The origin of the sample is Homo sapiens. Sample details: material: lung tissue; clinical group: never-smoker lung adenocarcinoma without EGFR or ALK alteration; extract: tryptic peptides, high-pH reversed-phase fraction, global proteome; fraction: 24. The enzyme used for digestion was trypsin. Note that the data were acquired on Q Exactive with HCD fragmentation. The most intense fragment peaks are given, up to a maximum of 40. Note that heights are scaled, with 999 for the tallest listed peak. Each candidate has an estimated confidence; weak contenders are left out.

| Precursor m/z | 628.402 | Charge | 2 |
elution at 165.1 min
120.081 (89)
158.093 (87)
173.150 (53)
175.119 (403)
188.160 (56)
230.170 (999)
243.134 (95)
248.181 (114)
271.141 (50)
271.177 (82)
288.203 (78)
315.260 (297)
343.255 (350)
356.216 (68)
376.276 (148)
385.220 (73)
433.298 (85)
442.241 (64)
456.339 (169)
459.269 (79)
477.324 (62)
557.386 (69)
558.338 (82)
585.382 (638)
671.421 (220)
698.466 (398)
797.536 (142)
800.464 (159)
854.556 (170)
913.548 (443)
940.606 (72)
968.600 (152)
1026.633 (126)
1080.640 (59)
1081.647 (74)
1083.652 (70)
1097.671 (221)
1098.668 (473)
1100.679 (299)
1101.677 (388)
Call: (+229.16)-ILEIVGNIR
Certainty: 0.99
Alternative assignments: n/a
Explained intensity: 70%
Bond coverage: 8 of 8
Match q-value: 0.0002
Protein match: Coiled-coil domain-containing protein 22 (CCDC22, O60826)
Position in protein: 497-505
Taxon: Homo sapiens
Ions assigned:
175.12: y1
288.20: y2
459.27: y4
558.34: y5
671.42: y6
800.46: y7
913.55: y8
343.26: b1
456.34: b2
585.38: b3
698.47: b4
797.54: b5
854.56: b6
968.60: b7
158.09: y1-NH3
271.18: y2-NH3
385.22: y3-NH3
442.24: y4-NH3
315.26: a1
557.39: a3
940.61: a7
243.13: int(LE)
271.14: int(VGN)
356.22: int(LEI)
230.17: cleaved tag